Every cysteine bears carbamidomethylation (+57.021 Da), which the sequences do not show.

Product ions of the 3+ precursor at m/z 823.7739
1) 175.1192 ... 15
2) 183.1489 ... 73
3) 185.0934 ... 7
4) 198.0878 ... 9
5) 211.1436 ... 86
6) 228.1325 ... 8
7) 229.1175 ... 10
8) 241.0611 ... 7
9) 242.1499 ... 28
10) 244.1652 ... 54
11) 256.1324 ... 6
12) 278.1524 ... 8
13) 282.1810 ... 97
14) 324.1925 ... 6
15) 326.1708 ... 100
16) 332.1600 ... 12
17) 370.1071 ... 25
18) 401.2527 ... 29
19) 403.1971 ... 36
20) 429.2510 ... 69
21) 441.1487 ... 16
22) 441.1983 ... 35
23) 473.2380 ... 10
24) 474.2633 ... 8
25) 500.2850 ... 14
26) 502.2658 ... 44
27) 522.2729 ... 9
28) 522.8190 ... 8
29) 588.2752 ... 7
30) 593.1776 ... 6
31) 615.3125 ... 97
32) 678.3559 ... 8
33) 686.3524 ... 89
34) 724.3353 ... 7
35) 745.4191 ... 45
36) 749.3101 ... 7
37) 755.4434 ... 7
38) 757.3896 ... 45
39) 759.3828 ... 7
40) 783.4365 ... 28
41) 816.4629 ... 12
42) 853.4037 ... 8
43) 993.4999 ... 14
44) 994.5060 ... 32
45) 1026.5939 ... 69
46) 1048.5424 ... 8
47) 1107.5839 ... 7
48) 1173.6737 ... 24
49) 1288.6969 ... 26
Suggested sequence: (+26.02)-IAAFADAAVDPIDFPLAPAYAVPK (good, 90%)
Mass error: +0.3 ppm
Intensity explained: 80%
Backbone bonds with an ion: 13 of 23
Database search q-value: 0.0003
Explained peaks: {"326.1708": "DPI internal", "282.1810": "b3", "615.3125": "b6", "686.3524": "b7", "211.1436": "b2", "183.1489": "a2", "1026.5939": "y10", "429.2510": "b4", "244.1652": "y2", "745.4191": "y7", "757.3896": "b8", "502.2658": "PAYAV internal", "403.1971": "APAY internal", "441.1983": "DPID internal", "401.2527": "a4", "242.1499": "AAV internal", "1288.6969": "y12", "1173.6737": "y11", "500.2850": "b5", "332.1600": "PAY internal", "816.4629": "y8", "229.1175": "ID internal", "473.2380": "PIDF internal"}

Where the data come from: The sample is from Mus musculus. The sample: material: whole brain lysate immunoprecipitate; treatment: control IgG IP; extract: gel plug in-gel tryptic digest. Enzyme used for proteolysis: trypsin. For these measurements the instrument was Q Exactive Plus and fragmentation was done by HCD.